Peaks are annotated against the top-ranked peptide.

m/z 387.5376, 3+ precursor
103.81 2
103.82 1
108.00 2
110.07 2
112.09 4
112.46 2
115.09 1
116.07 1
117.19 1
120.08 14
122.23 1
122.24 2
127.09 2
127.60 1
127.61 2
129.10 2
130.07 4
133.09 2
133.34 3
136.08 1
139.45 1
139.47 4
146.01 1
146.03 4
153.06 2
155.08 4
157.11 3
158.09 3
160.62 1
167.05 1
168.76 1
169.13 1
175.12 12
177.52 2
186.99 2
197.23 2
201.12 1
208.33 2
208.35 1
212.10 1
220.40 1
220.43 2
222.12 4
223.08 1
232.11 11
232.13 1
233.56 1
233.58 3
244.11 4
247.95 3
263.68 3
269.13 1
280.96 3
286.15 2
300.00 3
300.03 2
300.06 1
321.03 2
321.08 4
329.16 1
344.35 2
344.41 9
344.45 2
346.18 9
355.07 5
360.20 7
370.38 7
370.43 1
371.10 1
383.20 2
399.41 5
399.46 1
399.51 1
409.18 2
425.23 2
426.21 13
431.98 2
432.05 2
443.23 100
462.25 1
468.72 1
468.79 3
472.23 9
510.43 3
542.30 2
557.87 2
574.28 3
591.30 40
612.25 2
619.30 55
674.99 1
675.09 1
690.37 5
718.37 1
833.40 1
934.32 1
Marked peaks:
y1 175.12
y3 346.18
y4 443.23
y4++ 222.12
y5 542.30
b2 286.15
b3 472.23
b4 619.30
b5 718.37
y1-H2O 157.11
y1-NH3 158.09
y3-NH3 329.16
y4-H2O 425.23
y4-NH3 426.21
b2-NH3 269.13
a4 591.30
a5 690.37
internal PG-CO 127.09
internal PG 155.08
imm. R-NH3 112.09
imm. F 120.08
Top candidate: REWFVPGNR 99%
Formula: C53H77N17O13
Calculated mass: 1159.5887 Da
Precursor error: +2.0 ppm
Matched intensity: 62%
Cleavages seen: 6 of 8
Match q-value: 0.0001
Source protein: Methionyl-tRNA formyltransferase (fmt, Q8X8F1)
Position in protein: 305-313

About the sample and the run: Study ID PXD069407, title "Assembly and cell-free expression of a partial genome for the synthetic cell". Experimental condition: material: cell-free expression reaction (PURE system); time: 16 h at 37 °C; extract: tryptic digest. Proteolytic enzyme: trypsin. The mass spectrometer used for acquisition was Q Exactive.